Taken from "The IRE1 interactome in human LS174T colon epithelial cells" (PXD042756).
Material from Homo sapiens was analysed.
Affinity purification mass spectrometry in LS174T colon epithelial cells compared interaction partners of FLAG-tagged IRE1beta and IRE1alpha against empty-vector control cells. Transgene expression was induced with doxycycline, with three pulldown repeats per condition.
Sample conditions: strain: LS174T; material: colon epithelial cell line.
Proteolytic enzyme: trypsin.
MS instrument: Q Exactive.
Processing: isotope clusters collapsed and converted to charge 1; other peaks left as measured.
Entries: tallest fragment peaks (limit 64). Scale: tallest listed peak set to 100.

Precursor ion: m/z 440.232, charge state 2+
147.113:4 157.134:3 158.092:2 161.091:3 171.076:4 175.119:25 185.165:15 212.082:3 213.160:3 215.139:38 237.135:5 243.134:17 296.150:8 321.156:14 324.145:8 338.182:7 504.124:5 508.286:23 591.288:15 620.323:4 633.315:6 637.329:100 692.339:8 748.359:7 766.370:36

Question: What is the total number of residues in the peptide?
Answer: Residue count: 7.

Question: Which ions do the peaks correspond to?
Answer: 175.12: y1 | 338.18: y2 | 508.29: y4 | 637.33: y5 | 766.37: y6 | 243.13: b2 | 158.09: y1-NH3 | 321.16: y2-NH3 | 748.36: y6-H2O | 215.14: a2

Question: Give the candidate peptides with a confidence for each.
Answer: LEEAVYR
P(correct): 99%

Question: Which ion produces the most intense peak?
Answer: Assignment for m/z 637.329: y5, i.e. the last 5 residues (EAVYR), charge 1+.

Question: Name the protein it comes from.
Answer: T-complex protein 1 subunit theta (CCT8, P50990), residues 25 to 31.

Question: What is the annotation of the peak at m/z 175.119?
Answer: The m/z 175.119 peak is y1, meaning the last residue (R), charge 1+.

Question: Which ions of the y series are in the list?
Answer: y1, y2, y4, y5 and y6.